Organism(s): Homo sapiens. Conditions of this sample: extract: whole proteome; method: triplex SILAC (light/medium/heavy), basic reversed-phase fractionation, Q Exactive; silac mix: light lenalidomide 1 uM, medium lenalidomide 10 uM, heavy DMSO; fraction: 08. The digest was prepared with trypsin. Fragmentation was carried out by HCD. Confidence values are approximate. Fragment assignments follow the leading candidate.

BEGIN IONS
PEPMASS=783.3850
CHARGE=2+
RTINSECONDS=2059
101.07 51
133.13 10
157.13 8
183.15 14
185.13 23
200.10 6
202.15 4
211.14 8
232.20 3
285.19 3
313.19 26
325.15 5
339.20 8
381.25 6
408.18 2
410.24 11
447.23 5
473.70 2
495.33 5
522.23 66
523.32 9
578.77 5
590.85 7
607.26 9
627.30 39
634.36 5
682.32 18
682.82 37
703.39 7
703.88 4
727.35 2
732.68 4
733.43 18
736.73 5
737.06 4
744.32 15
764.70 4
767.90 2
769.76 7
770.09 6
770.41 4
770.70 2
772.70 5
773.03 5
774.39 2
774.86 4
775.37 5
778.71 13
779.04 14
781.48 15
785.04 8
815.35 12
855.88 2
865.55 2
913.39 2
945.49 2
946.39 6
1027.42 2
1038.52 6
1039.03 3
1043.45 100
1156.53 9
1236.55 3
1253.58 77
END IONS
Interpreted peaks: y4 (447.23) | y5 +C[+57.0215] (607.26) | y6 +H (744.32) | y7 +A (815.35) | y7++ (408.18) | y8++ +M (473.70) | y9 +P (1043.45) | y9++ (522.23) | y10 +L (1156.53) | y10++ (578.77) | y11 +P (1253.58) | y11++ (627.30) | b2 +LA (185.13) | b3 +Q (313.19) | b4 +P (410.24) | b5 +L (523.32) | y11-NH3 (1236.55) | y12-H2O++ (682.32) | y12-NH3++ (682.82) | a2 (157.13) | a3 (285.19) | a5 (495.33) | precursor-H2O++ (774.39) | internal PL-CO (183.15) | internal AQ (200.10) | internal PL (211.14) | internal QPL (339.20) | Imm-Q (101.07)
Suggested sequence: LAQPLPMAHC[+57.0215]ANSR - firm
Mods: carbamidomethylation on C10 | Share of listed intensity explained: 74% | Bonds covered: 9 of 13 | Protein's organism: Homo sapiens